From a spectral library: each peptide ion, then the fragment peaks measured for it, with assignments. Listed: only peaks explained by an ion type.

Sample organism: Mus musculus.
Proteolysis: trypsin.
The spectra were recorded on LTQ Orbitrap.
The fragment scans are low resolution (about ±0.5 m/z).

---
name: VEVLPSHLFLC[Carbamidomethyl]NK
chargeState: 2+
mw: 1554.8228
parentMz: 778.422
peakList:
  328.12: 0.11  # b3
  421.16: 0.13  # y3
  558.39: 0.13  # y9(2+)
  614.99: 0.33  # y10(2+)
  664.48: 0.45  # y11(2+)
  681.17: 0.21  # y5
  931.55: 0.13  # y7
  1018.26: 0.09  # y8
  1022.46: 0.08  # b9
  1023.54: 0.05  # b9 iso1
  1098.55: 0.06  # y9-17
  1115.34: 1.00  # y9
  1116.36: 0.76  # y9 iso1
  1135.58: 0.13  # b10
  1228.73: 0.04  # y10
  1327.61: 0.11  # y11
Reliability: 99%